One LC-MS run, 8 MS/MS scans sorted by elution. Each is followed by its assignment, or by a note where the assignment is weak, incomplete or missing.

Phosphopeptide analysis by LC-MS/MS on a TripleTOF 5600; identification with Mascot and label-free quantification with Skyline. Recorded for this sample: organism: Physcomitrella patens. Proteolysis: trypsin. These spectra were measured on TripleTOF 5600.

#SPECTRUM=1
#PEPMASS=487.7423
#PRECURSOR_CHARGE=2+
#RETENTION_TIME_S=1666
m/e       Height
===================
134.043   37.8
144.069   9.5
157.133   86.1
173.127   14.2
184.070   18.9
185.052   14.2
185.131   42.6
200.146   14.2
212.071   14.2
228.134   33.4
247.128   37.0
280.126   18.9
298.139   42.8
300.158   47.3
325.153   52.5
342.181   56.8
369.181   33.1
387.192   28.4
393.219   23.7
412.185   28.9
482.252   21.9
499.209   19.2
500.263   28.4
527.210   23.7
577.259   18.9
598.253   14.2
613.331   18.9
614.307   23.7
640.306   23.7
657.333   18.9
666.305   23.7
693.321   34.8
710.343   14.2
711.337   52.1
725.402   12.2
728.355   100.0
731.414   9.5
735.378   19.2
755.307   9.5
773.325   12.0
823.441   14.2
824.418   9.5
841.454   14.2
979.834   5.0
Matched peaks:
134.043: y1
157.133: a2
185.131: b2
228.134: int(LN)
247.128: y2
300.158: b3
369.181: b4-H2O
387.192: b4
482.252: b5-H2O
500.263: b5
614.307: b6
657.333: y6-H2O
710.343: b7-H2O
711.337: b7-NH3
728.355: b7
773.325: y7-NH3
823.441: b8-H2O
824.418: b8-NH3
841.454: b8
First choice: ALDSLNNLD
Confidence: 99%
Competing matches: none
PTMs: none; Mass error: -1.6 ppm; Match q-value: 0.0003; Stretches of unproven order: A1-L2

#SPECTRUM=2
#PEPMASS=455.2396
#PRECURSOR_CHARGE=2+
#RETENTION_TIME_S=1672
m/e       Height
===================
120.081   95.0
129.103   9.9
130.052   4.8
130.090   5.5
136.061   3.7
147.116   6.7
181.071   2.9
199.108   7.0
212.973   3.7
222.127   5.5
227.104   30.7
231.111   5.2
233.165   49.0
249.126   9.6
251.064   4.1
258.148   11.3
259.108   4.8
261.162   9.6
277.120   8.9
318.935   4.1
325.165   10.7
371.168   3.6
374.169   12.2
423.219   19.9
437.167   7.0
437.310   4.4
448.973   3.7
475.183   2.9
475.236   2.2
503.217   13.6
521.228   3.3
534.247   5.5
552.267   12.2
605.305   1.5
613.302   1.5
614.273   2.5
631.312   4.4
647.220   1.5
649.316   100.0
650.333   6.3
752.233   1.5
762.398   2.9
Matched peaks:
120.081: imm(F)
129.103: y1-H2O
199.108: int(PE-CO)
227.104: int(PE)
233.165: a2
258.148: y2-H2O
259.108: int(EF-H2O)
261.162: b2
277.120: int(EF)
325.165: y5^2+
374.169: int(PEF)
423.219: y3
534.247: y4-H2O
552.267: y4
631.312: y5-H2O
649.316: y5
762.398: y6
First choice: FLPEFEK
Confidence: 95%
Competing matches: none
PTMs: none; Mass error: +0.3 ppm; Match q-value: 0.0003; Stretches of unproven order: F5-K7

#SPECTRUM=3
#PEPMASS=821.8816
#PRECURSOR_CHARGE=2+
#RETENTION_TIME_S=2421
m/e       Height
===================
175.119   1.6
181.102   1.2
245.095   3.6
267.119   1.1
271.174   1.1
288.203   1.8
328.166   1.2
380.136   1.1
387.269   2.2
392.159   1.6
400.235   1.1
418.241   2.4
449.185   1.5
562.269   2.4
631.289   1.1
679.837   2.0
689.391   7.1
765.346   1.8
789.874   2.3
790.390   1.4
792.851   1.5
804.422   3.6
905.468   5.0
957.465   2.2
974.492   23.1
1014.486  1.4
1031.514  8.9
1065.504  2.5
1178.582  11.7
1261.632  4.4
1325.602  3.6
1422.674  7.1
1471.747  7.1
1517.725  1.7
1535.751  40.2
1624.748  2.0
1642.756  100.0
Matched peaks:
175.119: y1
271.174: y2-NH3
288.203: y2
387.269: y3
689.391: y6
765.346: y13^2+
804.422: y7
905.468: y8
1065.504: y9
1642.756: precursor
First choice: LPM(+31.99)FGC(+57.02)TDSSQVLR
Confidence: 40%
Competing matches: none

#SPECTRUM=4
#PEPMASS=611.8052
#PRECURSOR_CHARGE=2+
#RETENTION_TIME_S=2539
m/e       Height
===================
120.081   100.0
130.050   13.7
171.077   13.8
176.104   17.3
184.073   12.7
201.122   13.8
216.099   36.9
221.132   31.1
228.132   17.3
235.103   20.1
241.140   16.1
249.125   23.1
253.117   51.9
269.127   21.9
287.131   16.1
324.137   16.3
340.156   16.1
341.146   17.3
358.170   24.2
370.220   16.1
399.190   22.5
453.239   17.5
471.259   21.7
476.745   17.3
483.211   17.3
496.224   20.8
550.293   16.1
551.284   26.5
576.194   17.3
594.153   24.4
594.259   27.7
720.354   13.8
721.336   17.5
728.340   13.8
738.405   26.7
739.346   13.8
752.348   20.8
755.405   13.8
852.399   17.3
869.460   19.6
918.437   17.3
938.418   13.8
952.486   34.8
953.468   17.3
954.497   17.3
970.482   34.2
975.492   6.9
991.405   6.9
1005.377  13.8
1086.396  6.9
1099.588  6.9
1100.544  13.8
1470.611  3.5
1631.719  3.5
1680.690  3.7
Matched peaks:
120.081: imm(F)
216.099: b2
228.132: int(LN)
235.103: y2-H2O
253.117: y2
269.127: b3-H2O
287.131: b3
340.156: b4-H2O
341.146: b4-NH3
358.170: b4
453.239: b5-H2O
471.259: b5
739.346: b8-NH3
752.348: y7
869.460: b9
952.486: b10-H2O
953.468: b10-NH3
970.482: b10
1100.544: b11-NH3
First choice: NTAALNGNITFS
Confidence: 99%
Competing matches: none
PTMs: none; Mass error: -2.5 ppm; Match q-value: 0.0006; Stretches of unproven order: N1-T2, N6-I9, F11-S12

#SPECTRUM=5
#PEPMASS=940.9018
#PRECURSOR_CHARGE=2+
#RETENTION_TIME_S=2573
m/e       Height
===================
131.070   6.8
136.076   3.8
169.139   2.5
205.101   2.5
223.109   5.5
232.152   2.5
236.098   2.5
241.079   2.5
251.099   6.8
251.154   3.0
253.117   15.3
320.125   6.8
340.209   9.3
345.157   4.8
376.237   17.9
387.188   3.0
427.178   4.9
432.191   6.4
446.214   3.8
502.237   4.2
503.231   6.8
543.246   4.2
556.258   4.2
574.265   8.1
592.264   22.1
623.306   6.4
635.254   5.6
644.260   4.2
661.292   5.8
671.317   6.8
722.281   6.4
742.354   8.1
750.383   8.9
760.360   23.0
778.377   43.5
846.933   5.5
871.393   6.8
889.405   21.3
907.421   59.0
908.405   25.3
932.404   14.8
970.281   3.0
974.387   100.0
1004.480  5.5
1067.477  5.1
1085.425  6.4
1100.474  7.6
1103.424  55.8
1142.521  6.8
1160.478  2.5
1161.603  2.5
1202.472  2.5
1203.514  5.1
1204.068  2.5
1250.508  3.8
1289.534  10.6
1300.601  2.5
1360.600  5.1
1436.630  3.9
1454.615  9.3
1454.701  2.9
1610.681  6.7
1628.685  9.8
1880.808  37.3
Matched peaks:
136.076: imm(Y)
205.101: b2
253.117: y2
345.157: b4-H2O
387.188: int(ASVE)
427.178: y4
432.191: b5-H2O
503.231: b6-H2O
574.265: b7-H2O
592.264: b7
623.306: y6
661.292: b8-H2O
750.383: a9
760.360: b9-H2O
778.377: b9
889.405: b10-H2O
907.421: b10
932.404: precursor-NH3^2+
974.387: y9
1004.480: b11
1085.425: y10-H2O
1103.424: y10
1289.534: y12
1436.630: b15-H2O
1454.615: b15
1610.681: b17-H2O
1628.685: b17
1880.808: precursor
First choice: FGASSAASVEPSS(+79.97)PVSSYA
Confidence: 75%
Competing matches: FGASSAASVEPS(+79.97)SPVSSYA, 15%
These differ only in where the modification sits.

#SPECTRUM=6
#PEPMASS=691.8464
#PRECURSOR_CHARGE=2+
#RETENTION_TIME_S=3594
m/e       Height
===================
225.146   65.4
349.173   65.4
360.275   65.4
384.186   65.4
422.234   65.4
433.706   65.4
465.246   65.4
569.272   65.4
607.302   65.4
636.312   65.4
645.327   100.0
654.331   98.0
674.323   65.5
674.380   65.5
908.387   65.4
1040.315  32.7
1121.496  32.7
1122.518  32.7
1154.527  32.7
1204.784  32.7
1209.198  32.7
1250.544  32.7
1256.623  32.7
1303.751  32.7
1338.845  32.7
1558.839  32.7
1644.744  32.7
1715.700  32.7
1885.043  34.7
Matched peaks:
607.302: b6
674.323: y5
First choice: AYSIATTNDNRR with an M+1 precursor
Confidence: 55%
Competing matches: none

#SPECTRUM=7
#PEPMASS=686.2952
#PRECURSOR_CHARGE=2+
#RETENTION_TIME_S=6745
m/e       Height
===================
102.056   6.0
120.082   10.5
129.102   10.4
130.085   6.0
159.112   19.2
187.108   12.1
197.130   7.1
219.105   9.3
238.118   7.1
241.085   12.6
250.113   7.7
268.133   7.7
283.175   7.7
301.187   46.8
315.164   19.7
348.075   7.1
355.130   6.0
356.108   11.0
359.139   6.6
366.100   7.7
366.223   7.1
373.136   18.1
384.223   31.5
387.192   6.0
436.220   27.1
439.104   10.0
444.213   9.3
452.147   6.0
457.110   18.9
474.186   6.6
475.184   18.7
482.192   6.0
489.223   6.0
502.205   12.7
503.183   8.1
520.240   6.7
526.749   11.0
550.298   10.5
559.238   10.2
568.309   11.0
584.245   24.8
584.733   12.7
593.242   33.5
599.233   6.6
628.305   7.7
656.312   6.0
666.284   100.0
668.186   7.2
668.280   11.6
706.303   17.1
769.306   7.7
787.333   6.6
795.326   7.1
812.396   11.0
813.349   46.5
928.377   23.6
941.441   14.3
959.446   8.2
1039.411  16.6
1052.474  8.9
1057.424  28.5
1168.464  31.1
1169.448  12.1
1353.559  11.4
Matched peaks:
102.056: imm(E)
120.082: imm(F)
129.102: y1-H2O
130.085: y1-NH3
159.112: a2
187.108: b2
283.175: y3-H2O
301.187: y3
315.164: b3
373.136: int(QED)
384.223: y4-H3PO4
444.213: b4
482.192: y4
559.238: b5
568.309: y6-H3PO4
584.245: y10-H2O^2+
584.733: y10-NH3^2+
593.242: y10^2+
666.284: y6
706.303: b6
813.349: y7
928.377: y8
959.446: y9-H3PO4
1039.411: y9-H2O
1057.424: y9
1168.464: b10
First choice: SVQEDFPST(+79.97)PGK
Confidence: 95%
Competing matches: none
PTMs: phosphorylation on T9; Mass error: +0.2 ppm; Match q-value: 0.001; Stretches of unproven order: S1-V2, P7-S8, G11-K12

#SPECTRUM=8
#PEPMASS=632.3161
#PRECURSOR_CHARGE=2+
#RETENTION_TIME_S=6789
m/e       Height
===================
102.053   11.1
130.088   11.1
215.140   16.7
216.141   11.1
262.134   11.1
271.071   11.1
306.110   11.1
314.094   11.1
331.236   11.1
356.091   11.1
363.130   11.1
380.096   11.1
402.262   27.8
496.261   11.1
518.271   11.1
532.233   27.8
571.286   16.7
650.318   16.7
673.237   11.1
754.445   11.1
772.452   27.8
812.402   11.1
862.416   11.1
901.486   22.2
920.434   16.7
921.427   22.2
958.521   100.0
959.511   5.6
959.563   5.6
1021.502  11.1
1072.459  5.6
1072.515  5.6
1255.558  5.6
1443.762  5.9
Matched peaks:
102.053: imm(E)
130.088: y1-NH3
306.110: b3
331.236: y3
363.130: b4
402.262: y4
754.445: y7-H2O
772.452: y7
901.486: y8
958.521: y9
First choice: SAM(+15.99)GEEQIAALK
Confidence: 80%
Competing matches: none